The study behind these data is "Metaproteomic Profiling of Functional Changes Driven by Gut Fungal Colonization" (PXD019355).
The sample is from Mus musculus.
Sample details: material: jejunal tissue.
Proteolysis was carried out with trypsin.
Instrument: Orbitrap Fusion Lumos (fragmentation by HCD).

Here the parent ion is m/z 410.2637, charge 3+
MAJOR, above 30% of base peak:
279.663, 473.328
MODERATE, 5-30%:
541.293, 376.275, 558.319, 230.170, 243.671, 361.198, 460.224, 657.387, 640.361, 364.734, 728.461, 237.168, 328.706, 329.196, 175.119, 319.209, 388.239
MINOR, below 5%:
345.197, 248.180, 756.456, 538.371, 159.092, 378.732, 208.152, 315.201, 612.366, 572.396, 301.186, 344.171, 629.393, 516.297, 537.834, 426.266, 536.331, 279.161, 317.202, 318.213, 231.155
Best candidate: (+229.16)-RGDVVPK(+229.16), 0.95
Calculated monoisotopic mass: 1227.7705 Da
Intensity explained: 71%
Backbone bonds with an ion: 4 of 6
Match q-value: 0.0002
Peak assignments: 230.170 cleaved tag, 237.168 y2++, 279.663 b3++, 329.196 b4++, 376.275 y1+, 378.732 b5++, 426.266 b2-NH3+, 473.328 y2+, 541.293 b3-NH3+, 558.319 b3+, 572.396 y3+, 629.393 a4+, 640.361 b4-NH3+, 657.387 b4+, 728.461 a5+, 756.456 b5+